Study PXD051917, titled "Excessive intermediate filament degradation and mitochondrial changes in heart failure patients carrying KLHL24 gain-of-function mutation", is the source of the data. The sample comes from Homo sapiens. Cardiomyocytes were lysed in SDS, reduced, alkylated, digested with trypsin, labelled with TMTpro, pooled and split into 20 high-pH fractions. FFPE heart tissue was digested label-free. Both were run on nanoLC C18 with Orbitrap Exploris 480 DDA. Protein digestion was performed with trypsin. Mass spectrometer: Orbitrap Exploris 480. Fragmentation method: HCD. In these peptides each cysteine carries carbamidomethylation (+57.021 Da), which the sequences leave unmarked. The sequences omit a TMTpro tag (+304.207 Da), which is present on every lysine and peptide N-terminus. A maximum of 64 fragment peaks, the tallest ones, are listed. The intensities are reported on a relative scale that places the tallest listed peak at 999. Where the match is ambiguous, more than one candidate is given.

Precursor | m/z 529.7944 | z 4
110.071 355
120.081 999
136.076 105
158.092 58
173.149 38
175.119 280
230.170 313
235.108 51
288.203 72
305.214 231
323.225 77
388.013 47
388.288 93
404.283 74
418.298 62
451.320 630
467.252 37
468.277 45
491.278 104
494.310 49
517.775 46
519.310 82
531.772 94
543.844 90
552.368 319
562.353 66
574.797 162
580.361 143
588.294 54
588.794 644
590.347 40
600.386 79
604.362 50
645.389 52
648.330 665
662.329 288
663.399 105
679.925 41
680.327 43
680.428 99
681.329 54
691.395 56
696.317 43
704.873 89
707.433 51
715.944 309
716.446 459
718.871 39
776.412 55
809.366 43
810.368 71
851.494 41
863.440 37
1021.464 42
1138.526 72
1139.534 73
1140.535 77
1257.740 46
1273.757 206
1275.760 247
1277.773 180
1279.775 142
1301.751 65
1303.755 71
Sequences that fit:
1. VDEERENFLQTK [high]
Molecular formula: C80[13C]14H152N20[15N]4O30; Share of listed intensity explained: 39%; Bond coverage: 9 of 11; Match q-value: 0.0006; Source protein: Large ribosomal subunit protein uL1m (MRPL1, Q9BYD6); Location: 245-256; Taxon: Homo sapiens; Residues the ladder does not order: E3-R5
Identified fragments: 120.081 immonium F, 305.214 cleaved tag, 404.283 b1, 451.320 y1, 467.252 b5++, 519.310 b2, 531.772 b6++, 552.368 y2, 588.794 b7++, 662.329 b8++, 663.399 y3-NH3, 680.428 y3, 718.871 b9++